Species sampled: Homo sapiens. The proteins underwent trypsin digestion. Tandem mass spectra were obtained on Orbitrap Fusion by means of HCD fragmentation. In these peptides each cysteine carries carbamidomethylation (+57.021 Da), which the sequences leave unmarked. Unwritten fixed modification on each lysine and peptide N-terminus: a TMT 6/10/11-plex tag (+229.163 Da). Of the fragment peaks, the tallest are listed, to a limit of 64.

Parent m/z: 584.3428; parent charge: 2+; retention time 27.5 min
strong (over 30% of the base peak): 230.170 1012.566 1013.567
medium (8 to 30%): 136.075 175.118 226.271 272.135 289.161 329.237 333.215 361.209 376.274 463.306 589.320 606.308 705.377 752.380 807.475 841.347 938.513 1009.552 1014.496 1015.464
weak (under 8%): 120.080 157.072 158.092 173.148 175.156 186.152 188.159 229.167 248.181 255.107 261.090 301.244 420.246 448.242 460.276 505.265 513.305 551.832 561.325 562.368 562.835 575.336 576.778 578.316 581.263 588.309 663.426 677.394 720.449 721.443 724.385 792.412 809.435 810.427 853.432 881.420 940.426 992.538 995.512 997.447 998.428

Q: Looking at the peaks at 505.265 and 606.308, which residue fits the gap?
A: The difference is 101.043, which corresponds to threonine (T), residue mass 101.048.

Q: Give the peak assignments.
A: 376.27 y1 +K, 463.31 y2 +S, 562.37 y3 +V, 663.43 y4 +T, 720.45 y5 +G, 807.48 y6 +S, 361.21 b1 +M, 448.24 b2 +S, 505.27 b3 +G, 606.31 b4 +T, 705.38 b5 +V, 792.41 b6 +S, 333.22 a1, 420.25 a2, 578.32 a4, 575.34 precursor-H2O 2+, 230.17 cleaved tag

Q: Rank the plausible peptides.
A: MSGTVSK
Confidence: 99%
Close rivals: none found

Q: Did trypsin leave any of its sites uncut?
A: It has none.

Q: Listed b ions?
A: b1, b2, b3, b4, b5 and b6.

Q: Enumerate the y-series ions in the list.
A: y1, y2, y3, y4, y5 and y6.

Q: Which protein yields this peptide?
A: Vacuolar protein sorting-associated protein 45 (VPS45, Q9NRW7), residues 324 to 330.